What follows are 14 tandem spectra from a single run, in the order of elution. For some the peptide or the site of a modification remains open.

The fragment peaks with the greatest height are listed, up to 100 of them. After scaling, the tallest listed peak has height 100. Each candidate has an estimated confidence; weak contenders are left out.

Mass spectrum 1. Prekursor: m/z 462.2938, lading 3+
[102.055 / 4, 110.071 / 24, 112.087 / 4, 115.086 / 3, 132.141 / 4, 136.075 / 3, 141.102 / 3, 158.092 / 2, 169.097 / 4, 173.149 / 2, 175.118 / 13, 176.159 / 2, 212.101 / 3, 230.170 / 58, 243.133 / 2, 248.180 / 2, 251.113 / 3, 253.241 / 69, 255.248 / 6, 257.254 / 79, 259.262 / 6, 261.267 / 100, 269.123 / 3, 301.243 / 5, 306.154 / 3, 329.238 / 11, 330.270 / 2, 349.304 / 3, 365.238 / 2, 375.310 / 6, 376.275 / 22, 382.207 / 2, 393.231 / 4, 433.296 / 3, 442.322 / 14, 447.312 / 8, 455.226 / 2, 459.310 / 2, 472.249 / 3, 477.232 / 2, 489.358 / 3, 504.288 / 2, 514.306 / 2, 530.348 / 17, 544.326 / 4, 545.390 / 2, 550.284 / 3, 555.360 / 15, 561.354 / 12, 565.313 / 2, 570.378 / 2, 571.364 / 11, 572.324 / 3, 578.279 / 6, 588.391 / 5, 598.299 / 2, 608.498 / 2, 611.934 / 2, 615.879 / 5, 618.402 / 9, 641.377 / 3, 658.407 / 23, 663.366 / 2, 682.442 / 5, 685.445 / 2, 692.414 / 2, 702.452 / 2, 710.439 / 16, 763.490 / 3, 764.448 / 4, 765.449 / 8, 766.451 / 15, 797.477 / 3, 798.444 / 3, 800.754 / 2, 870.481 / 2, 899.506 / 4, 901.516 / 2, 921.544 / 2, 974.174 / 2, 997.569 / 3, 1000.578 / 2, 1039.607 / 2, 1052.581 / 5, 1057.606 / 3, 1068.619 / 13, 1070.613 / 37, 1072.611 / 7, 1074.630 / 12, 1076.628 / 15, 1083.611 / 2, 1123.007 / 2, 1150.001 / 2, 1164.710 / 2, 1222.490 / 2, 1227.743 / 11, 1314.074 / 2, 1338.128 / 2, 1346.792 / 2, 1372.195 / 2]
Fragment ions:
ion	m/z
y1	376.28
y2	447.31
y3	561.35
y4	658.41
b1	329.24
b2	442.32
b3	571.36
y3-NH3	544.33
y4-NH3	641.38
y5-NH3	797.48
y7-NH3	1039.61
b4-NH3	710.44
a1	301.24
Imm-E	102.06
Imm-R-NH3	112.09
cleaved tag	230.17
Candidate sequences:
1) [TMT6plex]-VLERPNAK[TMT6plex] (0.95)
Elemental formula: C56[13C]8H111N15[15N]2O16; Matched intensity: 24%

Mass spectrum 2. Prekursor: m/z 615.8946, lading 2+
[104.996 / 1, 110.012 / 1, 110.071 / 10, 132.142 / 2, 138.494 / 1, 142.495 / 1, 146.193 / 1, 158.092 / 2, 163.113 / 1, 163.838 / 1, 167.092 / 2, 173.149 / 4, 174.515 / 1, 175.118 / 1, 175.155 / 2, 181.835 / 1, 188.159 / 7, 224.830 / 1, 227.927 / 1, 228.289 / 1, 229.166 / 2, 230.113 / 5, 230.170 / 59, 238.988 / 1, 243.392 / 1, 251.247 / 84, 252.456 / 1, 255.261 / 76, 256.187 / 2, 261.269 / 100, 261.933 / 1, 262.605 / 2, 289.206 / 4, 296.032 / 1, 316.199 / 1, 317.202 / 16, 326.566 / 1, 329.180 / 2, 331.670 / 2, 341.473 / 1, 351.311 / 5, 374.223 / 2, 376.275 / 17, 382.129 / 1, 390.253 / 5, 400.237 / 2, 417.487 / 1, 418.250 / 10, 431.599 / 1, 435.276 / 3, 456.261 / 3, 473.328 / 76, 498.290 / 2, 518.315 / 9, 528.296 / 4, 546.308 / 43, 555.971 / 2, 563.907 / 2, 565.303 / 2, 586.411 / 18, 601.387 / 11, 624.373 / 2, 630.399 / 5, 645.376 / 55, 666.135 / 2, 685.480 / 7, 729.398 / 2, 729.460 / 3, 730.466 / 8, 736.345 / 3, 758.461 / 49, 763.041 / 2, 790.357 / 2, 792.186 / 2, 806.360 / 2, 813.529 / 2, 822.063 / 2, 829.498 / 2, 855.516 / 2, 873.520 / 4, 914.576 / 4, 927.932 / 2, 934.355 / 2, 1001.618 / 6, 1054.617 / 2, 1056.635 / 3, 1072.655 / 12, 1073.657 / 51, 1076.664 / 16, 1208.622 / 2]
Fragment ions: -
Candidate sequences: no reliable match

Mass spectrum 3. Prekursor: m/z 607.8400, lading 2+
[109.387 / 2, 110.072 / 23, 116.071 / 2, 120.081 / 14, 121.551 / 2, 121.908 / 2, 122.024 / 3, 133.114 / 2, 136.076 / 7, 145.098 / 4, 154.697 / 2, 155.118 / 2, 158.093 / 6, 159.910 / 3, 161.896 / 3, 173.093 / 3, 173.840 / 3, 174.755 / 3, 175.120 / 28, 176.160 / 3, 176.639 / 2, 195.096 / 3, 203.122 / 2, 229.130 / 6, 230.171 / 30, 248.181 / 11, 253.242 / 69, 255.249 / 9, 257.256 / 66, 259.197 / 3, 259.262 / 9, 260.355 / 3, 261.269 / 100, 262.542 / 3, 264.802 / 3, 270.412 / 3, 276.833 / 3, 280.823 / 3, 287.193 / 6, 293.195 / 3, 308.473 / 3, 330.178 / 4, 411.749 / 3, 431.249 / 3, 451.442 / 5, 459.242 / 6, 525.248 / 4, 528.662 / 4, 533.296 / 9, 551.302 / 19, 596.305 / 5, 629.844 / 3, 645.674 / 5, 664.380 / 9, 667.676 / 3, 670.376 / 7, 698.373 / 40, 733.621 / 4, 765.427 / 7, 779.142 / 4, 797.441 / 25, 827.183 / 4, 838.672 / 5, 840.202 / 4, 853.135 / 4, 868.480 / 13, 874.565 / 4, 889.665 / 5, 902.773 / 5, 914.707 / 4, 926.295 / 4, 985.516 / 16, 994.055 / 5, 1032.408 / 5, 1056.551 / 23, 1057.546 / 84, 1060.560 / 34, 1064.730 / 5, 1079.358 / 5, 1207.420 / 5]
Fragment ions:
ion	m/z
y1	175.12
y6	664.38
y7	765.43
b1	287.19
b3	551.30
b4	698.37
b5	797.44
b6	868.48
y1-NH3	158.09
y2-NH3	229.13
y3-NH3	330.18
b3-H2O	533.30
a1	259.20
a4	670.38
Imm-F	120.08
Imm-Y	136.08
cleaved tag	230.17
Candidate sequences:
1) [TMT6plex]-GYTFVATAR (0.95)
Elemental formula: C53[13C]4H88N13[15N]O15; Matched intensity: 27%

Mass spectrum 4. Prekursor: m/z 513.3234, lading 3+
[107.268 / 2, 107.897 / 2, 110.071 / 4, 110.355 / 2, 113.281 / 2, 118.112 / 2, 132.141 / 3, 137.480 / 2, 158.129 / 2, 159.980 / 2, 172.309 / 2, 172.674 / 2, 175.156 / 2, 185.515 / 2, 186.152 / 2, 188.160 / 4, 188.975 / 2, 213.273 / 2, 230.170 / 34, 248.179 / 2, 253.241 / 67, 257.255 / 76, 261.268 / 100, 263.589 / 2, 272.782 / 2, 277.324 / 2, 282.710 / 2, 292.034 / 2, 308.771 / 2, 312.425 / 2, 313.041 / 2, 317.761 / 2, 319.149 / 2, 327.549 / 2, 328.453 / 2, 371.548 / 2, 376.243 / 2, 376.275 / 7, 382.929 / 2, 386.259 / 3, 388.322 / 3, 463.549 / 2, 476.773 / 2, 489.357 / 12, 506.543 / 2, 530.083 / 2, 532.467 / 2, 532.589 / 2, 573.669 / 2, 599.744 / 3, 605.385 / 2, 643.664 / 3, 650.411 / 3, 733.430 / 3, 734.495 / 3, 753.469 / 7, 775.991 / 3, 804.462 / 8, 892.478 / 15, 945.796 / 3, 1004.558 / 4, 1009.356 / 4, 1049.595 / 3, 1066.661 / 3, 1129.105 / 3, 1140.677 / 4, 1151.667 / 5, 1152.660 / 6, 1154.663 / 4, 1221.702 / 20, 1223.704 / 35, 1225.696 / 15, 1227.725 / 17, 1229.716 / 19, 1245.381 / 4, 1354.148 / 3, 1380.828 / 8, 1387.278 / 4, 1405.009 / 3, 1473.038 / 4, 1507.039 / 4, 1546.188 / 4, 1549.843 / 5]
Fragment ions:
ion	m/z
y1	376.28
y2	489.36
y4	733.43
y5	804.46
b2	734.50
b5	1049.60
cleaved tag	230.17
Candidate sequences:
1) [TMT6plex]-FK[TMT6plex]AEDLK[TMT6plex] (0.40)

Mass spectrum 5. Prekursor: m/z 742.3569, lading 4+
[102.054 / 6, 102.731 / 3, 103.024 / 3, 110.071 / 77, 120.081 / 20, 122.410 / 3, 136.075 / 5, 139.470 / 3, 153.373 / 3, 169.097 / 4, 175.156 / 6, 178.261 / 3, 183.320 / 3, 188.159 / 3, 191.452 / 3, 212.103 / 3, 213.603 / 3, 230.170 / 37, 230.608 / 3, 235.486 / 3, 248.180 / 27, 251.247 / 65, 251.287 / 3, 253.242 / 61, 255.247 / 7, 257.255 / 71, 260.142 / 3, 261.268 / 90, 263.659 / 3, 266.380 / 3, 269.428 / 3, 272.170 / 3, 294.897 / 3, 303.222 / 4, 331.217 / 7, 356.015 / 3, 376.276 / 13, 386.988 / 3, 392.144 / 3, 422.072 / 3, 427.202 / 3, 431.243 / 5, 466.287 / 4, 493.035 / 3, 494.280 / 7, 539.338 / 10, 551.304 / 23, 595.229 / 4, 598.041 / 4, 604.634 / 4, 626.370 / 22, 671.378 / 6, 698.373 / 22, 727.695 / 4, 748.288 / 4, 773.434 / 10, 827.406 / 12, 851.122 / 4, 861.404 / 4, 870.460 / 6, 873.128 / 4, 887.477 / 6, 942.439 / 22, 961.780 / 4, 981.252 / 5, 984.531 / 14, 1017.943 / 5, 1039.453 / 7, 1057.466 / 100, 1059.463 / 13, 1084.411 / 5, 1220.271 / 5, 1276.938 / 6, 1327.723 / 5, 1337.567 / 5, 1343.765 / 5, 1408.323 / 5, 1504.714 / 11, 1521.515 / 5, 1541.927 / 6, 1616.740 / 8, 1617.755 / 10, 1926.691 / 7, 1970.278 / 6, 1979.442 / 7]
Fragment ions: -
Candidate sequences: unknown

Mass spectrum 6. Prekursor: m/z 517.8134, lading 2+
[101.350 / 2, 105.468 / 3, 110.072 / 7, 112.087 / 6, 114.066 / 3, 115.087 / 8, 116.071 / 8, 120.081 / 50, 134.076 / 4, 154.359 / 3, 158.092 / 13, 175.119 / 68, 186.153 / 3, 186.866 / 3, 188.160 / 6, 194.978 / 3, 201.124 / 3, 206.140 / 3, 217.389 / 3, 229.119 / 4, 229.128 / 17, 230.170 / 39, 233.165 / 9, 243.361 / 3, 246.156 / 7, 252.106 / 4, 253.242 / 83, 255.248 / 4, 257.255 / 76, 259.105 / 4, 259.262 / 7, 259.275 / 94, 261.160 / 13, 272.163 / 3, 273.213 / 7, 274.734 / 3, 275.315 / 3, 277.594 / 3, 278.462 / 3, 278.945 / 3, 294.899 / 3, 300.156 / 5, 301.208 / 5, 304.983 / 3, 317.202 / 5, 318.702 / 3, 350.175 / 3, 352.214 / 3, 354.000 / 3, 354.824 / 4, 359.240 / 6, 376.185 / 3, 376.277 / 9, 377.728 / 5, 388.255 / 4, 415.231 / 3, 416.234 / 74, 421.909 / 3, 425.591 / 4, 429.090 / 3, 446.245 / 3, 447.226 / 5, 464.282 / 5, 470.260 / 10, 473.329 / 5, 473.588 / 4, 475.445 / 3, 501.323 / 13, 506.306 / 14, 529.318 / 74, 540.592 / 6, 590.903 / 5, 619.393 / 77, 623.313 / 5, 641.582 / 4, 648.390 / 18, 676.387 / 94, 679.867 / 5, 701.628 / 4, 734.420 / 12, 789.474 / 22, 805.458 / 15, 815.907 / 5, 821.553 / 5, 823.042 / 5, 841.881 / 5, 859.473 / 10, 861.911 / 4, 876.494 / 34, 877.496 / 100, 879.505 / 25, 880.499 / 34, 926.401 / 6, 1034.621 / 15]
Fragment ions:
ion	m/z
y1	175.12
y2	246.16
y3	359.24
y4	506.31
y5	619.39
y6	734.42
b1	301.21
b2	416.23
b3	529.32
b4	676.39
b5	789.47
y1-NH3	158.09
y2-NH3	229.13
a1	273.21
a3	501.32
a4	648.39
p	1034.62
internal-DIF	376.19
Imm-R-NH3	112.09
Imm-F	120.08
cleaved tag	230.17
Candidate sequences:
1) [TMT6plex]-ADIFLAR (0.90)
Elemental formula: C45[13C]4H80N11[15N]O12; Matched intensity: 46%

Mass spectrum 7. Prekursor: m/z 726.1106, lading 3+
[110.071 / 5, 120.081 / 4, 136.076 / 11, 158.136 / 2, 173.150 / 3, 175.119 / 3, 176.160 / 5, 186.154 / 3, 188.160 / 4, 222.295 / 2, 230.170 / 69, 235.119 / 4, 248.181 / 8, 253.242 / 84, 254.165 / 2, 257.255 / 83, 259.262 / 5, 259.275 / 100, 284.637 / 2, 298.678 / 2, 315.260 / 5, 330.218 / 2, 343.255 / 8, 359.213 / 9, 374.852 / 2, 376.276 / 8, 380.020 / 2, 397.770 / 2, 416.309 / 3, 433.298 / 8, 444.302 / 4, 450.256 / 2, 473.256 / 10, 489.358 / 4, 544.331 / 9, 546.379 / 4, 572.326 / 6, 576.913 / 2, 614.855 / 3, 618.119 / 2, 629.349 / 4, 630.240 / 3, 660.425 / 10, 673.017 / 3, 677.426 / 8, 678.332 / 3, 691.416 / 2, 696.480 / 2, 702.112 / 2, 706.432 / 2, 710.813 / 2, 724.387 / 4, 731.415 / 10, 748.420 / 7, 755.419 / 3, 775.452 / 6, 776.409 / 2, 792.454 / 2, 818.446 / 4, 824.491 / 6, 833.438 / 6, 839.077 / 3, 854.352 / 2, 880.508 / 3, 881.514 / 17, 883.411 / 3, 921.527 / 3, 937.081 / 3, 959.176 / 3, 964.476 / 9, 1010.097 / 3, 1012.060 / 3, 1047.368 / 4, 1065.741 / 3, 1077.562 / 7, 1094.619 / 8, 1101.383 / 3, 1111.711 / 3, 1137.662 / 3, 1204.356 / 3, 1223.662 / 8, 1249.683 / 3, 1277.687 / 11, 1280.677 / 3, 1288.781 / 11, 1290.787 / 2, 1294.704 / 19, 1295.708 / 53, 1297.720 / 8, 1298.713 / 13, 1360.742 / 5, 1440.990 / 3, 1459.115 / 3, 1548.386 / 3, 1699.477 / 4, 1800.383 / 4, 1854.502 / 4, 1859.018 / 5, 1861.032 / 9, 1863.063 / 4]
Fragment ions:
ion	m/z
y1	376.28
y2	433.30
y3	546.38
y4	660.43
y5	775.45
b1	343.26
b2	444.30
b5	731.42
b6	818.45
a1	315.26
a2	416.31
cleaved tag	230.17
Candidate sequences:
1) [TMT6plex]-LTATDSLLK[TMT6plex]DNIGK[TMT6plex] (0.90)
Elemental formula: C88[13C]12H173N20[15N]3O29; Matched intensity: 16%

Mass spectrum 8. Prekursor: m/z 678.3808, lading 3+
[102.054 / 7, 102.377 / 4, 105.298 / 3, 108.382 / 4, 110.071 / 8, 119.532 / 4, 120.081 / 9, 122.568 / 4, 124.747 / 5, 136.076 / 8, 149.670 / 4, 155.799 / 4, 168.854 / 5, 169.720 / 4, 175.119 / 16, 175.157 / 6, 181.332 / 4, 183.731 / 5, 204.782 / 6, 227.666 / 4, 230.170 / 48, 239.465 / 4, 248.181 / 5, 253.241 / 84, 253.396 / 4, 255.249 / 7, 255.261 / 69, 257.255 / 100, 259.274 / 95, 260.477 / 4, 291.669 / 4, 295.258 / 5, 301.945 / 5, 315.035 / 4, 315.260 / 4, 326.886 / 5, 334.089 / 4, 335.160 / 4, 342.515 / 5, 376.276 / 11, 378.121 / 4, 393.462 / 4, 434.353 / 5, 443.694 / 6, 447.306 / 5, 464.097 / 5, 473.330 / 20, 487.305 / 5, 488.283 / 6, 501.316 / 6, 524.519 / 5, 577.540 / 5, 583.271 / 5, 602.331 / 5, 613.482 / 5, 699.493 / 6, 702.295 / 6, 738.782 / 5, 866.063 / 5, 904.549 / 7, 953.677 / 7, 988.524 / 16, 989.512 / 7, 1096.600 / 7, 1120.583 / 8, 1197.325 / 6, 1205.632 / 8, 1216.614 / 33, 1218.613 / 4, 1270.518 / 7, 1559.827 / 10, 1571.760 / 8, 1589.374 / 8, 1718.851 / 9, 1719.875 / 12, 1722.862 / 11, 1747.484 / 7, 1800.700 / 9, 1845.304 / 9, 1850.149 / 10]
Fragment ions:
ion	m/z
y1	175.12
y4	488.28
y5	602.33
y8	988.52
y10	1216.61
b6	1205.63
Imm-E	102.05
cleaved tag	230.17
Candidate sequences:
1) [TMT6plex]-EK[TMT6plex]TPMC[Carbamidomethyl]LINELAR (0.75)

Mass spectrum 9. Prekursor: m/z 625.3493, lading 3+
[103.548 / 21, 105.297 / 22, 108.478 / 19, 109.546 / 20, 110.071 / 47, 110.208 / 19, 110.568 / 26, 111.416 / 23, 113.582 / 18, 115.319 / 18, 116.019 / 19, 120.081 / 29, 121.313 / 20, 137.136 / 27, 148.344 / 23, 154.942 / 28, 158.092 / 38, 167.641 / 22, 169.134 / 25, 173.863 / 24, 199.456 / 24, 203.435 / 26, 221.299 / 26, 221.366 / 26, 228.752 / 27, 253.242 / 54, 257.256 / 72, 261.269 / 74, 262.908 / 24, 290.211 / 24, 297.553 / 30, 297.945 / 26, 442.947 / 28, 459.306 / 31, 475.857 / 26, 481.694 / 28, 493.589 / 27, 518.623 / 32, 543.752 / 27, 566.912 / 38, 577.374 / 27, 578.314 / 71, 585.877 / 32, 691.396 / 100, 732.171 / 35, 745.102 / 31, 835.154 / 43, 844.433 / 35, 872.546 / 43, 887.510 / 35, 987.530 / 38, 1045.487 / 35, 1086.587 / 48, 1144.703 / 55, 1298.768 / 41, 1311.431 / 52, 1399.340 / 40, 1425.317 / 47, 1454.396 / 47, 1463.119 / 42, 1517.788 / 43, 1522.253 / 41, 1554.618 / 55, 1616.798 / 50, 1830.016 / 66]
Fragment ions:
ion	m/z
y9	987.53
y10	1086.59
b3	578.31
b4	691.40
b6	887.51
y1-NH3	158.09
Imm-F	120.08
Candidate sequences:
1) [TMT6plex]-SFNLPVGTQEVQIGR (0.55)

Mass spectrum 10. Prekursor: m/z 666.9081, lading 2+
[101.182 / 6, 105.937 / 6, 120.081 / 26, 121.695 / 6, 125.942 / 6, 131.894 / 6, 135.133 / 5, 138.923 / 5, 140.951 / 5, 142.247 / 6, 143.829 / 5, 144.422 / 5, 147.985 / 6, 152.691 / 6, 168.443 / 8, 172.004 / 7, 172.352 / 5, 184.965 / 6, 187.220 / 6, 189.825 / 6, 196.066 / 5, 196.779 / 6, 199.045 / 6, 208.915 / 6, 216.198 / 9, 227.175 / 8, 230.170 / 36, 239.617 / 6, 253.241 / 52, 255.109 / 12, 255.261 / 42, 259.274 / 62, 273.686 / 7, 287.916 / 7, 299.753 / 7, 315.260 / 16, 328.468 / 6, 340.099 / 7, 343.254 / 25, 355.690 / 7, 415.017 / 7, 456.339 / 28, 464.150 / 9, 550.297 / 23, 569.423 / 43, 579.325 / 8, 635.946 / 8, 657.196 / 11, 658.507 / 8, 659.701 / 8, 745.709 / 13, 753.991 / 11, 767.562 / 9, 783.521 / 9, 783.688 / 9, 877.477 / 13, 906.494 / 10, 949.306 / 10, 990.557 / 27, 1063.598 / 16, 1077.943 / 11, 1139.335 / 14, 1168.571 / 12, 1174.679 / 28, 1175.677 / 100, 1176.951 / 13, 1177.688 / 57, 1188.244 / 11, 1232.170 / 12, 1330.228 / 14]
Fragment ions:
ion	m/z
y4	550.30
y7	877.48
y8	990.56
b1	343.25
b2	456.34
b3	569.42
b5	783.52
a1	315.26
Imm-F	120.08
cleaved tag	230.17
Candidate sequences:
1) [TMT6plex]-LILVDRDFL (0.30)

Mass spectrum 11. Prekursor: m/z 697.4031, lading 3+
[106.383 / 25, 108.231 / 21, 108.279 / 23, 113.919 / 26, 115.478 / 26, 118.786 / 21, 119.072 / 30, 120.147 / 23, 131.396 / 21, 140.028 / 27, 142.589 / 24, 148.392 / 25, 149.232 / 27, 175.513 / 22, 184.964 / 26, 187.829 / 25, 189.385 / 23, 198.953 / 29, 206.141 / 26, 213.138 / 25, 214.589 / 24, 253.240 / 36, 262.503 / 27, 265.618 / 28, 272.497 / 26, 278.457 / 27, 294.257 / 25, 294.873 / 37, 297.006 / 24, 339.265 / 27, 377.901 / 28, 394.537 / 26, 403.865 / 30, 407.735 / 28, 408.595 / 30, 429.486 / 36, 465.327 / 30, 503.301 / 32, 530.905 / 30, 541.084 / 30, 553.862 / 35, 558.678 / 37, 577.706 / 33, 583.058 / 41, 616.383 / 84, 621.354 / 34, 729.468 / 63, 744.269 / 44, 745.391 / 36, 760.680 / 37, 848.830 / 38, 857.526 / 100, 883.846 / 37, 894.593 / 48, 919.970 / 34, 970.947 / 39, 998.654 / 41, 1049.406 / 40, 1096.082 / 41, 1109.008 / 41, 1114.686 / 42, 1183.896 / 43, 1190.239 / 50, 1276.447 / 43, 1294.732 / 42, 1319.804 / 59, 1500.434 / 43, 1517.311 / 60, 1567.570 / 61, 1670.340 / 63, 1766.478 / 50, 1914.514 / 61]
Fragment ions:
ion	m/z
y3	621.35
b3	503.30
b4	616.38
b5	729.47
b6	857.53
Candidate sequences:
1) [TMT6plex]-VSSLLQLEQIENMK[TMT6plex] (0.50)

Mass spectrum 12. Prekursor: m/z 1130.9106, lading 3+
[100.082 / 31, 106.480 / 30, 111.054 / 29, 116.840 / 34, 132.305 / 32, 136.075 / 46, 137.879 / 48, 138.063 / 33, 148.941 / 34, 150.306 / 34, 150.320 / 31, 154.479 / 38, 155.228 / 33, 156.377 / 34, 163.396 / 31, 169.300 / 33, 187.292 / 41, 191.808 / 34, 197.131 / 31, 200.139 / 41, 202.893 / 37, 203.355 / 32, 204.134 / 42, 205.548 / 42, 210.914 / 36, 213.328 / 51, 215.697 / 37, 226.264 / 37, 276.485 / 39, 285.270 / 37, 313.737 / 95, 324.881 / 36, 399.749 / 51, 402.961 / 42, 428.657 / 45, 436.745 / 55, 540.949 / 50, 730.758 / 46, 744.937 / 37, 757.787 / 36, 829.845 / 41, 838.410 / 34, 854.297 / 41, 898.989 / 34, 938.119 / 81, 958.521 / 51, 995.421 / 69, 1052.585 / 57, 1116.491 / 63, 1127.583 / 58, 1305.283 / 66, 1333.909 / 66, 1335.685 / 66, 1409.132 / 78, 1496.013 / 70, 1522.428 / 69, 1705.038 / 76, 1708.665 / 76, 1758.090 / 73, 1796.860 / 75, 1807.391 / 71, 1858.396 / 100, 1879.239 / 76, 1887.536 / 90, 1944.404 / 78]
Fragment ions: -
Candidate sequences: unknown

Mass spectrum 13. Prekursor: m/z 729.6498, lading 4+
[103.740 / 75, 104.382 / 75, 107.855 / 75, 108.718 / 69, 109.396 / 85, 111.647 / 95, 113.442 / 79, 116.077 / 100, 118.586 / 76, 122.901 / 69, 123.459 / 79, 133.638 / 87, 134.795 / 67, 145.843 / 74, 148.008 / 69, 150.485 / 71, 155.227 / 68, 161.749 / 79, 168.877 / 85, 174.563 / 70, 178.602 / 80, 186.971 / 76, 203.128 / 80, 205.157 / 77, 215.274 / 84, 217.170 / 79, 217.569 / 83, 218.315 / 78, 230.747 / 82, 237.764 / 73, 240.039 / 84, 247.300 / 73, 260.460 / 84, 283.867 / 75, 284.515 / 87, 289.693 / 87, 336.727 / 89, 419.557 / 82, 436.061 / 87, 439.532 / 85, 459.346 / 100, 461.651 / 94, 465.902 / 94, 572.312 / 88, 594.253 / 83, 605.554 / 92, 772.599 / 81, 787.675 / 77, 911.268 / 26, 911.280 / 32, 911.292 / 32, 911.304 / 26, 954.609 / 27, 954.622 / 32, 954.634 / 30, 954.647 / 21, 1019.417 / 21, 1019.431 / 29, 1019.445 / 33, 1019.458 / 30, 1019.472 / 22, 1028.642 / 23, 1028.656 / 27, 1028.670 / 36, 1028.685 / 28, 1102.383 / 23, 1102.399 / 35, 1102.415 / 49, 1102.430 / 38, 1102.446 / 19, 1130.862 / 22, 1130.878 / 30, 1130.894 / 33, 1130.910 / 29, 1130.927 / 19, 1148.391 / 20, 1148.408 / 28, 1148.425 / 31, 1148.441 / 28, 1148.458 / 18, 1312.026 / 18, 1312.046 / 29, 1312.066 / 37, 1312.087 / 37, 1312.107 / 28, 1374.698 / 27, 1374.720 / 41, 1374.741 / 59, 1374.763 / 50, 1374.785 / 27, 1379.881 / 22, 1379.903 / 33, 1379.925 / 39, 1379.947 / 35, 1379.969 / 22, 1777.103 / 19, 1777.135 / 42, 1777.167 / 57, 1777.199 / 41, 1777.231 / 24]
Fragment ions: -
Candidate sequences: no reliable match

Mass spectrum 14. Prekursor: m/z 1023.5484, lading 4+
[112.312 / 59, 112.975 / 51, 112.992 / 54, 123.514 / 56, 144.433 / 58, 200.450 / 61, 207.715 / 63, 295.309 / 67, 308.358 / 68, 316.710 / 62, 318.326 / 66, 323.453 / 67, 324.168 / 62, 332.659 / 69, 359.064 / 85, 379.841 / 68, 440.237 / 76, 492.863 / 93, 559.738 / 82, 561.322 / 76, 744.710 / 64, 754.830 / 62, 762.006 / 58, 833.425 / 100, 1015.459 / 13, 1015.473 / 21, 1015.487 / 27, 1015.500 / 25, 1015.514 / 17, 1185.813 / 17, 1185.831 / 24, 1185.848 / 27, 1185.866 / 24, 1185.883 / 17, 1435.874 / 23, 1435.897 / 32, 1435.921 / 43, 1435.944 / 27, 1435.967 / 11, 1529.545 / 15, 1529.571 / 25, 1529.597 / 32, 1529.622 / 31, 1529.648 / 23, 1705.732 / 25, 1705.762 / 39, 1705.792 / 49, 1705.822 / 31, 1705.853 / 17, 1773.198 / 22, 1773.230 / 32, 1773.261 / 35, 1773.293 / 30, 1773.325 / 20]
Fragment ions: -
Candidate sequences: no reliable match

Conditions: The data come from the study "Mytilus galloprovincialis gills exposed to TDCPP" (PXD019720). Taxonomy: Mytilus galloprovincialis. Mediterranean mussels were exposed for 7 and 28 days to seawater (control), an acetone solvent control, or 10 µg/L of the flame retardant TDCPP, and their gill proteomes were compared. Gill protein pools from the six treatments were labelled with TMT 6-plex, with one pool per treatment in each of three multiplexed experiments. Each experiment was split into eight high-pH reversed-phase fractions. The sample: run type: fraction series; material: gills; mixed conditions: control, solvent control (acetone) and TDCPP 10 µg/L at 7 and 28 days; extract: high pH reversed-phase peptide fraction; fraction: fraction 6. Enzymatic digestion was performed using trypsin. Spectra from LTQ Orbitrap Elite.